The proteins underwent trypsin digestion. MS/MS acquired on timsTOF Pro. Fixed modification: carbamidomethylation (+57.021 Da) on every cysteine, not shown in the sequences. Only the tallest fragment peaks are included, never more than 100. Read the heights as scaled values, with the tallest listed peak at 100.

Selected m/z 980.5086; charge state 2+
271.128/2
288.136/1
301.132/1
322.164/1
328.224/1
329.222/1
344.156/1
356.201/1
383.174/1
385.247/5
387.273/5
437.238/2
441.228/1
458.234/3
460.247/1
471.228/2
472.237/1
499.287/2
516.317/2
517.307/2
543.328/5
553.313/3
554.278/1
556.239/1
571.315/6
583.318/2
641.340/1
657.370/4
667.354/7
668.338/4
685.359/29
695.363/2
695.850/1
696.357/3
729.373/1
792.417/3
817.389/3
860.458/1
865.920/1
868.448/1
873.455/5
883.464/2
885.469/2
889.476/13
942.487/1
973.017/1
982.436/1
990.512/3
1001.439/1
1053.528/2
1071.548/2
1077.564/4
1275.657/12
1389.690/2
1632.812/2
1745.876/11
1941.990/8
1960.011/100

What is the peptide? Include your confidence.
{"TLLGWNPTSTPFEELVR": "almost certain, 99%"}

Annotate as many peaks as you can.
387.273: y3
516.317: y4
792.417: y6
889.476: y7
990.512: y8
1077.564: y9
1275.657: y11
1389.690: y12
695.363: y12 2+
1632.812: y14
1745.876: y15
873.455: y15 2+
328.224: b3
385.247: b4
571.315: b5
685.359: b6
883.464: b8
1071.548: b10
499.287: y4-NH3
553.313: b5-H2O
667.354: b6-H2O
668.338: b6-NH3
1053.528: b10-H2O
543.328: a5
657.370: a6
1960.011: precursor
301.132: internal WN

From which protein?
GDP-mannose 4,6-dehydratase (gmd, B2URI9), residues 323 to 339.